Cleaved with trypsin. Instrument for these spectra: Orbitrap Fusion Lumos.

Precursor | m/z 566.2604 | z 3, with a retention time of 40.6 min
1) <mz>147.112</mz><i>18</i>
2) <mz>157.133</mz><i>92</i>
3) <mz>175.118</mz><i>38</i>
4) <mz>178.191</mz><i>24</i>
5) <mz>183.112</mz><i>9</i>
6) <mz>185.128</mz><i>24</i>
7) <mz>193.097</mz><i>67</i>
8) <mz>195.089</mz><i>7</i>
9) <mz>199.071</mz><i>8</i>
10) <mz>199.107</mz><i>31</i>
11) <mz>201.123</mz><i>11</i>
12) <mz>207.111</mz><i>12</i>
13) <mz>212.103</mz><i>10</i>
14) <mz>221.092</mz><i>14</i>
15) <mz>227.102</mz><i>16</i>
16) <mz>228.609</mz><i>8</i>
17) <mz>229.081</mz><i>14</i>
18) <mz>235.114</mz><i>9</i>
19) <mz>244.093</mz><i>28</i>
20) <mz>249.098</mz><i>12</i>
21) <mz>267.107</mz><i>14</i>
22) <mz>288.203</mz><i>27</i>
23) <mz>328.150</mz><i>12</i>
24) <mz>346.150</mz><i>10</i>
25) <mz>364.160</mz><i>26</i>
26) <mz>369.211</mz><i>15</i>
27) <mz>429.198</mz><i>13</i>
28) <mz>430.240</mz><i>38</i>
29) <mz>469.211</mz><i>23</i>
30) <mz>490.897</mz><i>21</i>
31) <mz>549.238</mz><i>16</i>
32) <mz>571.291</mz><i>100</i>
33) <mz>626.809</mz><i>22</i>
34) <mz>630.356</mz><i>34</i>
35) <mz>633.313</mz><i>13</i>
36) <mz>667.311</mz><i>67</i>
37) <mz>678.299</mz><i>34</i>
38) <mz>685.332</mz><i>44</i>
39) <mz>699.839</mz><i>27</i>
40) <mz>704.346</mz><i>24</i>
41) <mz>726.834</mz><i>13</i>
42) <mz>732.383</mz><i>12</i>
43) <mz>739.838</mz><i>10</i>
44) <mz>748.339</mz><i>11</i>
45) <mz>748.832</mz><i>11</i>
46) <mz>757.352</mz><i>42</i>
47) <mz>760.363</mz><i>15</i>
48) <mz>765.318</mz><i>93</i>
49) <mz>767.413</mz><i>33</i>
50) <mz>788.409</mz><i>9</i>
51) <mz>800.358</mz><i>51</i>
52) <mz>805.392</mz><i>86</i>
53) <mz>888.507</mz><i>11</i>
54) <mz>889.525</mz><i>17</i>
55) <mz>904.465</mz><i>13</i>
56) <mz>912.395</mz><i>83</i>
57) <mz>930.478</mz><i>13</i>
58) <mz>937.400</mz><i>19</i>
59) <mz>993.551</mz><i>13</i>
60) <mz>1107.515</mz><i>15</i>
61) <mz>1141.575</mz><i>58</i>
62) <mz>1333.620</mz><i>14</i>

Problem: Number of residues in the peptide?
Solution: Length: 14 residues.

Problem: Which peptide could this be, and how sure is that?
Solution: PEHPEGIHDSFFER
ID confidence: 0.99
Lower-ranked matches: none found

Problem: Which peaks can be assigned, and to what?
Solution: 175.118 y1, 199.107 a2, 227.102 b2, 346.150 b3-H2O, 364.160 b3, 469.211 y7++, 490.897 y12+++, 667.311 y11++, 685.332 y5, 726.834 y12-H2O++, 760.363 b7, 800.358 y6, 1107.515 y9, 1333.620 y11